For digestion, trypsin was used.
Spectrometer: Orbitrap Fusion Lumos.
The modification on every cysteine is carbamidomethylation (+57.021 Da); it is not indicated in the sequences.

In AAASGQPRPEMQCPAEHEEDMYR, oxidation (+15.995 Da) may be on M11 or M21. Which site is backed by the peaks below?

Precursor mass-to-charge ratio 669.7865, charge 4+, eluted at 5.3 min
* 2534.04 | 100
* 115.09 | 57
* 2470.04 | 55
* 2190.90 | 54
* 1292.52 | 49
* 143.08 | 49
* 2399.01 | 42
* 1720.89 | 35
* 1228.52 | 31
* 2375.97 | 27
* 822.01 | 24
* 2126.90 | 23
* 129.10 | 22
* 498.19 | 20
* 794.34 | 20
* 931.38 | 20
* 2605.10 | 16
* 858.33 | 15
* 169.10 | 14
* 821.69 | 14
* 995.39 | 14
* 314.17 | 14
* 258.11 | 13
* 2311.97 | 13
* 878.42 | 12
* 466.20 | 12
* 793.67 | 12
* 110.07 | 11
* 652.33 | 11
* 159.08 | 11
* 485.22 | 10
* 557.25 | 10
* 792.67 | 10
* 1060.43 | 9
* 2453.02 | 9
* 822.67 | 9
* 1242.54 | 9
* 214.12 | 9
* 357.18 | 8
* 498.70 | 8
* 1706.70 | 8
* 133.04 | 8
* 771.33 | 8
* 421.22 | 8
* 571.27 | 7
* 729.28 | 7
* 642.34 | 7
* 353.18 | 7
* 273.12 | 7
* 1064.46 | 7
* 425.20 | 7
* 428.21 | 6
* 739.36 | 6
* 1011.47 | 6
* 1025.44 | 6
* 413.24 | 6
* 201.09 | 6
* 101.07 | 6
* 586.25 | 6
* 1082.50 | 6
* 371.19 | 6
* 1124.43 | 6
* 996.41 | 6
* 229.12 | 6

The modification is placed on M21, which gives AAASGQPRPEMQCPAEHEEDM(ox)YR. Putting the modification on M21 matches y7 2+ at 498.19, y6 at 858.33 and y10 at 1292.52; putting it on M11 does not.

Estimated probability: 0.99
Identified fragments:
- 485.22: y3 +M(ox)YR
- 729.28: y5 +ED
- 858.33: y6 +E
- 995.39: y7 +H
- 498.19: y7 2+
- 1124.43: y8 +E
- 1292.52: y10 +PA
- 2190.90: y17
- 2375.97: y19 +GQ
- 792.67: y19 3+
- 821.69: y20 3+ +S
- 2534.04: y21 +A
- 2605.10: y22 +A
- 143.08: b2 +AA
- 214.12: b3 +A
- 421.22: y3-CH4SO
- 794.34: y6-CH4SO
- 931.38: y7-CH4SO
- 466.20: y7-CH4SO 2+
- 1060.43: y8-CH4SO
- 1228.52: y10-CH4SO
- 2126.90: y17-CH4SO
- 2311.97: y19-CH4SO
- 2399.01: y20-CH4SO
- 2470.04: y21-CH4SO
- 115.09: a2
- 159.08: internal AS
- 169.10: internal PA
- 201.09: internal AE
- 273.12: internal SGQ
- 101.07: imm(Q)
- 110.07: imm(H)
- 133.04: imm(C(cam))